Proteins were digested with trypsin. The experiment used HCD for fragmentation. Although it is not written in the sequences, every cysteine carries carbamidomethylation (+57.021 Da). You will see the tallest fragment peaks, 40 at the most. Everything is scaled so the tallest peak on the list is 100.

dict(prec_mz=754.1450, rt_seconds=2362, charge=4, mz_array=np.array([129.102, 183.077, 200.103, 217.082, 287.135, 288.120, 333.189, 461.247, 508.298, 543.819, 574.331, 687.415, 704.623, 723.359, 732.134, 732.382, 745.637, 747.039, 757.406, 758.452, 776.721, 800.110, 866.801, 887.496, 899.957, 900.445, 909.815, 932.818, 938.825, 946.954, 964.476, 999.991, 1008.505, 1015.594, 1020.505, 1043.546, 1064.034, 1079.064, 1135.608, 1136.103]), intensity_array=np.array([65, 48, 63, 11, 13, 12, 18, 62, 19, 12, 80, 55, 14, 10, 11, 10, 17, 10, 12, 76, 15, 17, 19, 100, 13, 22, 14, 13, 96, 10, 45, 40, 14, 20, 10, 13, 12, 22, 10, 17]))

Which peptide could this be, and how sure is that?
AQSEAEKLAKERQEAEEAKEALLQASR, 99%

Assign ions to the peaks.
183.077 [b2-NH3], 200.103 [b2], 217.082 [int(SE)], 287.135 [b3], 288.120 [int(SEA)], 333.189 [y3], 461.247 [y4], 508.298 [y9^2], 543.819 [y10^2], 574.331 [y5], 687.415 [y6], 757.406 [y20^3], 758.452 [y7], 800.110 [y21^3], 866.801 [y23^3], 887.496 [y8], 899.957 [b16^2], 909.815 [y24^3], 938.825 [y25^3], 964.476 [b17^2], 999.991 [b18^2], 1015.594 [y9], 1043.546 [y18^2], 1064.034 [b19^2], 1079.064 [y19^2], 1135.608 [y20^2], 1136.103 [y20^2 13C]

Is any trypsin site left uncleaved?
4 skipped, after K7, K10, R12 and K19.

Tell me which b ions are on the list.
b2, b3, b16, b17, b18 and b19.

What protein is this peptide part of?
Moesin (MSN, P26038), residues 382 to 408.